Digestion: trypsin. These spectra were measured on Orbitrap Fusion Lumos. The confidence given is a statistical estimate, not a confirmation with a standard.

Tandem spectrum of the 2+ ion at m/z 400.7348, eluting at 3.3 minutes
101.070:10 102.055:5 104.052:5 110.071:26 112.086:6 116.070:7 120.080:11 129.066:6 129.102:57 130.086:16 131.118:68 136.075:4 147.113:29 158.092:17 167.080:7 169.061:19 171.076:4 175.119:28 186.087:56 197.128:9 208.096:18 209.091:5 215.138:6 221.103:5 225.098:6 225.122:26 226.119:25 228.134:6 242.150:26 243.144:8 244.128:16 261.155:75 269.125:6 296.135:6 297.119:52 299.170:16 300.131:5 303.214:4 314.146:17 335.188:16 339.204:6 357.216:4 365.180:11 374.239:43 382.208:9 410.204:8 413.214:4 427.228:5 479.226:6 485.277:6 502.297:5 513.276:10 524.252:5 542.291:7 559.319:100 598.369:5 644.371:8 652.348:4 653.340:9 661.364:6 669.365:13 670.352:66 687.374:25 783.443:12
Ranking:
1) LQGQLNK - 99%
Modified residues: none; Formula: C34H61N11O11; Calculated monoisotopic mass: 799.4552 Da; Precursor error: -0.2 ppm; Matched intensity: 58%; Backbone bonds with an ion: 6 of 6; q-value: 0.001; Measured neutral mass: 799.455 Da
Annotation: y1 147.113, y2 261.155, y3 374.239, y4 502.297, y5 559.319, y6 687.374, b2 242.150, b3 299.170, b4 427.228, y1-H2O 129.102, y1-NH3 130.086, y2-H2O 243.144, y2-NH3 244.128, y3-NH3 357.216, y5-NH3 542.291, y6-NH3 670.352, b2-NH3 225.122, b4-NH3 410.204, internal-QG-CO 158.092, internal-QG 186.087, internal-LN 228.134, internal-QGQ 314.146, internal-GQLN 413.214, imm. Q 101.070